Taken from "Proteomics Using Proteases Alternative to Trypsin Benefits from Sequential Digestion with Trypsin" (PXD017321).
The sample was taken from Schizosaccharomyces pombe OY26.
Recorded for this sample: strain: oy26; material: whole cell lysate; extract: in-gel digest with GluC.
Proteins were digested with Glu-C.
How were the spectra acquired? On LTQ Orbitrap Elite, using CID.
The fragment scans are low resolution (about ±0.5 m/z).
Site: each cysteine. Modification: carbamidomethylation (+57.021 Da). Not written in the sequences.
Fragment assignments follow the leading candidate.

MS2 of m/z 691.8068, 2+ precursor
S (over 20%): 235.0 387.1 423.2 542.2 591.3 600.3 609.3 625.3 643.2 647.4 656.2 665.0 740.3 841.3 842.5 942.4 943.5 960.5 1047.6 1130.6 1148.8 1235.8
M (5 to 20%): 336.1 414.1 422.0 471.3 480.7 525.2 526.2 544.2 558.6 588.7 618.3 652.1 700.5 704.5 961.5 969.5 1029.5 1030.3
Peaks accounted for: 235.0 y2+ +SE, 336.1 y3+ +T, 423.2 y4+ +S, 740.3 y7+ +GPY, 841.3 y8+ +T, 969.5 y9+ +Q, 414.1 b4+, 542.2 b5+ +Q, 643.2 b6+ +T, 700.5 b7+ +G, 960.5 b9+ +PY, 1047.6 b10+ +S, 1148.8 b11+ +T, 1235.8 b12+ +S, 525.2 b5-NH3+, 625.3 b6-H2O+, 942.4 b9-H2O+, 1029.5 b10-H2O+, 1130.6 b11-H2O+, 842.5 y8+ iso1, 943.5 b9-H2O+ iso1, 961.5 b9+ iso1
What it could be: {"VADQQTGPYSTSE": "99%"}
PTMs: none
Molecular formula: C57H87N15O25
Monoisotopic mass: 1381.5998 Da
Intensity explained: 65%
Cleavages seen: 8 of 12
From protein: Protein slt1 (slt1, O13791)
Residues: 170-182
Observed mass: 1381.599 Da
Order not fixed by the main ion series: V1-Q4, P8-Y9